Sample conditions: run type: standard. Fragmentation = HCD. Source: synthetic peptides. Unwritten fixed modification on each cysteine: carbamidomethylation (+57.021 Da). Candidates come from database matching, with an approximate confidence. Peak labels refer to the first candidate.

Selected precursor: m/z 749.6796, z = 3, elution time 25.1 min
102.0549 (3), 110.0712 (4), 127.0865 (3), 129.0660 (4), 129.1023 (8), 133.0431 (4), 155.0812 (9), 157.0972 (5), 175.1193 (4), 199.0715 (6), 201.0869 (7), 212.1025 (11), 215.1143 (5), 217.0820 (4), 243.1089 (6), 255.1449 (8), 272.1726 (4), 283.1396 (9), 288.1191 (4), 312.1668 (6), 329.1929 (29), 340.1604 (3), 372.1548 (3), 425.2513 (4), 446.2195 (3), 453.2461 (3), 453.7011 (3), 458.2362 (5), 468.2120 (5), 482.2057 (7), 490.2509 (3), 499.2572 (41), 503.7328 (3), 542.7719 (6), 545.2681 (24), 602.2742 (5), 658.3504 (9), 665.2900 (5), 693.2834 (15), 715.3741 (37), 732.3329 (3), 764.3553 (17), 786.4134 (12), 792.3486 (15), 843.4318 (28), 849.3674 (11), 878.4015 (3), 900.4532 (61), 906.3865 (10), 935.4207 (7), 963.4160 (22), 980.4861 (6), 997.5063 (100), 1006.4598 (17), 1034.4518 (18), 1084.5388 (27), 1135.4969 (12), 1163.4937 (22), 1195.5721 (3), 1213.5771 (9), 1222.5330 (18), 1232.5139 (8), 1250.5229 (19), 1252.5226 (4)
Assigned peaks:
102.0549 Imm-E
127.0865 PG-CO internal
129.0660 GA internal
129.1023 VG-CO internal
133.0431 Imm-C(cam)
155.0812 PG internal
157.0972 VG internal
175.1193 y1
199.0715 ES-H2O internal
201.0869 AE internal
212.1025 PGG internal
217.0820 ES internal
243.1089 GGGA internal
255.1449 y2-NH3
272.1726 y2
283.1396 PGGA internal
288.1191 AES internal
312.1668 y3-NH3
329.1929 y3
340.1604 PGGAG internal
446.2195 b4
453.2461 PGGAGL internal
453.7011 b9(2+)
458.2362 y4
482.2057 b10(2+)
490.2509 y11-H2O(2+)
499.2572 y11(2+)
542.7719 y12(2+)
545.2681 y5
658.3504 y6
665.2900 b14-H2O(2+)
693.2834 b6
715.3741 y7
764.3553 a7
786.4134 y8
792.3486 b7
843.4318 y9
849.3674 b8
878.4015 a9
900.4532 y10
906.3865 b9
935.4207 a10
963.4160 b10
980.4861 y11-NH3
997.5063 y11
1006.4598 a11
1034.4518 b11
1084.5388 y12
1135.4969 a12
1163.4937 b12
1195.5721 y13-H2O
1213.5771 y13
1222.5330 a13
1232.5139 b13-H2O
1250.5229 b13
Sequence: MRGTSCVGGGAESPGGAGLSEGPR (prob. 99%)
PTMs: only the fixed ones
Molecular formula: C88H147N31O34S2
Monoisotopic mass: 2246.0168 Da
Mass error: +0.1 ppm
Share of listed intensity explained: 95%
Backbone bonds with an ion: 19 of 23
Observed mass: 2246.017 Da
Residues whose order the peaks leave open: M1-T4, S5-C6